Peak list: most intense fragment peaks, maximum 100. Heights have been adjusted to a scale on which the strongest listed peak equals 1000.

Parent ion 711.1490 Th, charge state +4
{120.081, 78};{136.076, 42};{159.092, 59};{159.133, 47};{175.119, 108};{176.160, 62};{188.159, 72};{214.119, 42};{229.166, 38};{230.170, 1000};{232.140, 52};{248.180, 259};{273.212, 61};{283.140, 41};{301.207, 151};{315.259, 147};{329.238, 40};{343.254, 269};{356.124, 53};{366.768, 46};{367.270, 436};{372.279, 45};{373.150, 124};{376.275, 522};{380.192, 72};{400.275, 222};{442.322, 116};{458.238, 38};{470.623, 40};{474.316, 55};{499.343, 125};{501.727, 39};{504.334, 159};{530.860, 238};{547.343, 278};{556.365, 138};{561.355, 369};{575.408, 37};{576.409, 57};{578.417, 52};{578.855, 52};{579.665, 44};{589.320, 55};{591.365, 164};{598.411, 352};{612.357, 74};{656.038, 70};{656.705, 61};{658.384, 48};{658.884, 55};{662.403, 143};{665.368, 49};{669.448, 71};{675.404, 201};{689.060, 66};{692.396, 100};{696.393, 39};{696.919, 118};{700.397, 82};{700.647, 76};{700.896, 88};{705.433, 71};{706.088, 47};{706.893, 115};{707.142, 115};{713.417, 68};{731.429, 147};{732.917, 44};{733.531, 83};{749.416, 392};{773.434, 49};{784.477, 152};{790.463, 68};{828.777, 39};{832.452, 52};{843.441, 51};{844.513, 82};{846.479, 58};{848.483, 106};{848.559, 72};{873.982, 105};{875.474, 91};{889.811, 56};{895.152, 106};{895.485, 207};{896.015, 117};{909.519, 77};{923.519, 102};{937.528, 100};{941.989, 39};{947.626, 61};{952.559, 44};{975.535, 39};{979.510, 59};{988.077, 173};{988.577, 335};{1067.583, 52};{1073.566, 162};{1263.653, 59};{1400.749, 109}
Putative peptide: [TMT6plex]-AVFPSIVGRPRH[Oxidation]QGVM[Oxidation]VGMGQK[TMT6plex] (prob. 0.98)
Elemental formula: C119[13C]8H211N35[15N]2O32S2 | Calculated mass: 2840.5671 Da | Precursor mass error: -0.1 ppm | Observed mass: 2840.567 Da | Order not shown by the fragments: P4-S5, V7-R9, P10-R11, H12-M16
Peak assignments: y1 at 376.28; y2 at 504.33; y3 at 561.36; y4 at 692.40; y5 at 749.42; y6 at 848.48; y13 2+ at 843.44; b1 at 301.21; b2 at 400.28; b3 at 547.34; b5 at 731.43; b6 at 844.51; b9 2+ at 578.86; b11 2+ at 705.43; b11 3+ at 470.62; b16 3+ at 665.37; b5-H2O at 713.42; b11-NH3 2+ at 696.92; a1 at 273.21; a2 at 372.28; prec-NH3 4+ at 706.89; Imm-F at 120.08; intact tag at 230.17; prec-NH3 4+ isotope at 707.14

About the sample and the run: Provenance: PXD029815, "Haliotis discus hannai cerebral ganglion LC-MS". In terms of species, the sample is from Haliotis discus hannai. Conditions of this sample: run type: fraction series; material: cerebral ganglion; time of day: 00:00 (group D) and 12:00 (group L) mixed in TMT set. The digesting enzyme was trypsin. Acquisition: HCD on LTQ FT.